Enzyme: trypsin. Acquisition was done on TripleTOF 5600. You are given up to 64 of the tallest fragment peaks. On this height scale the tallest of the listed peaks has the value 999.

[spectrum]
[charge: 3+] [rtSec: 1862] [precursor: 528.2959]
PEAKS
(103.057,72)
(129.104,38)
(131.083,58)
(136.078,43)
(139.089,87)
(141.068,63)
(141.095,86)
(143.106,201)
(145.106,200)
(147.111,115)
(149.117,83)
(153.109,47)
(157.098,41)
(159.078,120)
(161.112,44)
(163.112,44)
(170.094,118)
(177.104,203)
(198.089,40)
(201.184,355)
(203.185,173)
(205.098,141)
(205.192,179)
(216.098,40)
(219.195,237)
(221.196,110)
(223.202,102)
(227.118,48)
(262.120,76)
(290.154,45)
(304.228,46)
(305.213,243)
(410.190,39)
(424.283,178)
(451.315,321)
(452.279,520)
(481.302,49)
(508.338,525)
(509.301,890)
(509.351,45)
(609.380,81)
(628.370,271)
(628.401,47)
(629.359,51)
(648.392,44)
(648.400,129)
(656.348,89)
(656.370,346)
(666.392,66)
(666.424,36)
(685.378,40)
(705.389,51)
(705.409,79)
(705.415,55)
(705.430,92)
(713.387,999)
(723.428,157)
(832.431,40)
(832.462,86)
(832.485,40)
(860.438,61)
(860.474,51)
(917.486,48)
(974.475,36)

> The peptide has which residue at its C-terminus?
Lysine, symbol K.

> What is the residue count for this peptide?
10 amino acid residues.

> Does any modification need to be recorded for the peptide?
Yes. Modification list: an iTRAQ 8-plex tag on the N-terminus and an iTRAQ 8-plex tag on K10.

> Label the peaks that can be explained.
{"y1 +K[iTRAQ8plex]": 451.32, "y2 +G": 508.34, "y3 +T": 609.38, "y5 +GG": 723.43, "b1 +[iTRAQ8plex]-F": 452.28, "b2 +G": 509.30, "b3 +F": 656.37, "b4 +G": 713.39, "b6 +FG": 917.49, "y4-H2O": 648.40, "y5-H2O": 705.42, "a1": 424.28, "a2": 481.30, "a3": 628.37, "internal GT": 159.08, "internal GF": 205.10, "internal GGT": 216.10, "internal GFG": 262.12, "whole tag": 305.21}

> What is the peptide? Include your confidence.
[iTRAQ8plex]-FGFGFGGTGK[iTRAQ8plex]
Match confidence: 99%

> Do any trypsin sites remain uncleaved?
No.

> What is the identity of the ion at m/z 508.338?
Peak m/z 508.338 -> y2: the last 2 residues (GK), charge 1+.